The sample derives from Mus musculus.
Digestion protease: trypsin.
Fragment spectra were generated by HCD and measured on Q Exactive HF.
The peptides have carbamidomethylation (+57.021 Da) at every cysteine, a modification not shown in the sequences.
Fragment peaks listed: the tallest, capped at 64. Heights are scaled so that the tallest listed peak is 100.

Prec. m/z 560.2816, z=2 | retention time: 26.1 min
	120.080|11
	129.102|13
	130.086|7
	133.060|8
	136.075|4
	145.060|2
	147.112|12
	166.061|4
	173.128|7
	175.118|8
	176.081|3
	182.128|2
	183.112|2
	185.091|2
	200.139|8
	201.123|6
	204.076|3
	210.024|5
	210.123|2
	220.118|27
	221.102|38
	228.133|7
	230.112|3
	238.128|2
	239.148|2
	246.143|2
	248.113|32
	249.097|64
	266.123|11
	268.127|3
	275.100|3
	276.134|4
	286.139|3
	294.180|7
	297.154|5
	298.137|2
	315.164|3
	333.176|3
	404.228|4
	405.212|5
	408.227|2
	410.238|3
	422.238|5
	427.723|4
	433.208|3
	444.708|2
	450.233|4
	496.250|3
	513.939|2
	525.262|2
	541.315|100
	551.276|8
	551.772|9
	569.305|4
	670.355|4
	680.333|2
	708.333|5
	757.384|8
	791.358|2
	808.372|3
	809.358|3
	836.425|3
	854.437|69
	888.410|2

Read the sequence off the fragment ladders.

With m/z 560.2816 and charge 2+, the precursor has a neutral mass of 1118.549 Da.

y ladder, read from the C-terminal end, beginning with water plus a proton (19.018):
y1 147.112: +128.094 = K
y2 294.180: +147.068 = F
y3 422.238: +128.058 = Q
y4 569.305: +147.067 = F
y5 670.355: +101.050 = T
y6 757.384: +87.029 = S
y7 854.437: +97.053 = P
Delta (MH+ - last y): 265.12 = a mass that would fit H + Q

What the steps support is (265.12 Da)PSTFQFK; they leave the rest open.

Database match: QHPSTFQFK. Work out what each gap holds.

- QH: calculated 265.117, observed 265.12
The whole peptide comes to 1118.551 Da, against 1118.549 measured.

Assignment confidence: 0.99
Identified fragments: [(120.080, "Imm-F"), (129.102, "y1-H2O"), (130.086, "y1-NH3"), (147.112, "y1"), (185.091, "internal PS"), (238.128, "a2"), (248.113, "b2-H2O"), (249.097, "b2-NH3"), (266.123, "b2"), (268.127, "internal PST-H2O"), (276.134, "b5++"), (286.139, "internal PST"), (294.180, "y2"), (404.228, "y3-H2O"), (405.212, "y3-NH3"), (422.238, "y3"), (427.723, "y7++"), (433.208, "internal PSTF"), (496.250, "y8++"), (551.276, "precursor-H2O++"), (551.772, "precursor-NH3++"), (569.305, "y4"), (670.355, "y5"), (708.333, "internal PSTFQF"), (757.384, "y6"), (808.372, "b7-H2O"), (809.358, "b7-NH3"), (836.425, "y7-H2O"), (854.437, "y7")]